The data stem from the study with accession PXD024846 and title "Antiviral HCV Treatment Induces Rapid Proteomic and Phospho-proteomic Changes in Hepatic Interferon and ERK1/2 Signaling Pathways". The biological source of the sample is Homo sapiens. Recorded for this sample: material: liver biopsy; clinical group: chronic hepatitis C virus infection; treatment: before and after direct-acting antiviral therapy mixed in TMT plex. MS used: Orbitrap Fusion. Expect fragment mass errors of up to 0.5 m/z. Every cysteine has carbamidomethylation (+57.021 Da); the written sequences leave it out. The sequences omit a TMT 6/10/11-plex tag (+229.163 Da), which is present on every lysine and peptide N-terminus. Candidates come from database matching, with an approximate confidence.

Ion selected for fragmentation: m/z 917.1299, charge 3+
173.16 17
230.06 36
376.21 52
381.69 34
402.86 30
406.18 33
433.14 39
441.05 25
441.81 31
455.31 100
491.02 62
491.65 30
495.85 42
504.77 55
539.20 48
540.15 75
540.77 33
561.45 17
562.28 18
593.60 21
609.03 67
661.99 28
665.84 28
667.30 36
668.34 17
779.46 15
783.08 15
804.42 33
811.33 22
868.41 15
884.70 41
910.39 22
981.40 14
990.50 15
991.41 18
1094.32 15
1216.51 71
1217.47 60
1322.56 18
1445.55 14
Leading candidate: S[Phospho]HNNFVAILDLPEGEHQYK
Est. probability: 0.99
Modifications: phosphorylation on S1
Molecular formula: C115[13C]8H188N29[15N]2O38P
Precursor mass error: +0.0 ppm
Bonds covered: 12 of 18
Source protein: 5'-AMP-activated protein kinase subunit beta-1 (PRKAB1, Q9Y478)
Residues: 108-126
Protein's organism: Homo sapiens
Measured neutral mass: 2748.368 Da
Assigned peaks: 376.21 y1; 381.69 b4^2+; 402.86 y4^2+; 406.18 b5-H3PO4^2+; 455.31 b5^2+; 491.65 b7-H3PO4^2+; 495.85 y6^2+; 504.77 b6^2+; 539.20 y2; 540.15 b7^2+; 609.03 y8^2+; 661.99 b10-H3PO4^2+; 665.84 y9^2+; 667.30 y3; 668.34 y3 isotope; 779.46 y11^2+; 804.42 y4; 811.33 b5-H3PO4; 884.70 parent-H3PO4^3+; 910.39 b6-H3PO4; 981.40 b7-H3PO4; 990.50 y6; 991.41 b6-NH3; 1216.51 y8; 1217.47 y8 isotope; 1322.56 b10-H3PO4